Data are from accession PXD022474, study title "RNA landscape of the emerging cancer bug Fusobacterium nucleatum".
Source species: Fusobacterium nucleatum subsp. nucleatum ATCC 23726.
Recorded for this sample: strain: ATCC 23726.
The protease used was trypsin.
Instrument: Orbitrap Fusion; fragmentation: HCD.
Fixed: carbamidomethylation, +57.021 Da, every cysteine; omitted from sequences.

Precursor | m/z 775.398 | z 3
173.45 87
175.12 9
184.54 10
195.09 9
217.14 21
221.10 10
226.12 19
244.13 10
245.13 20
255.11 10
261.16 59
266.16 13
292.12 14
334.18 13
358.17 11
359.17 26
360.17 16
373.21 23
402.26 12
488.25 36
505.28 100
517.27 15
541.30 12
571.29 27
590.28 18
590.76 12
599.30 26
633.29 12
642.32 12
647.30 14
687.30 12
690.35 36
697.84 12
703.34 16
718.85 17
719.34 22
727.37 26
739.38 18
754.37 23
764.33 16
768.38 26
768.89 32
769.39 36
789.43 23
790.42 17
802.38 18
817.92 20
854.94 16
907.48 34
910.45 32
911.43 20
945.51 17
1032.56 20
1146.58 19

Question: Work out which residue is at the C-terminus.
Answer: Lysine, i.e. K.

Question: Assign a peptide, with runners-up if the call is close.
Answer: LGYQHKWAGHNSGVVGQPFNK
Match probability: 99%

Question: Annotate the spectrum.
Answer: 195.09 (GH internal); 217.14 (PF-CO internal); 226.12 (QP internal); 244.13 (y2-NH3); 245.13 (PF internal); 261.16 (y2); 266.16 (HK internal); 334.18 (b3); 358.17 (NSGV internal); 359.17 (PFN internal); 488.25 (y4-NH3); 505.28 (y4); 599.30 (b5); 642.32 (y12 2+); 690.35 (y6); 697.84 (y14-NH3 2+); 718.85 (b13 2+); 768.38 (b14 2+); 768.89 (b14 2+ isotope); 769.39 (precursor-H2O 3+); 789.43 (y7); 817.92 (b15 2+); 854.94 (y16-NH3 2+); 910.45 (b17 2+); 945.51 (y9); 1032.56 (y10); 1146.58 (y11)

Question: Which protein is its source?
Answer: Major outer membrane protein (HMPREF0397_1003, D5RCR8), residues 194 to 214.

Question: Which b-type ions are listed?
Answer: b3, b5, b13, b14, b15 and b17.

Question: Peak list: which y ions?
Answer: y2, y4, y6, y7, y9, y10, y11 and y12.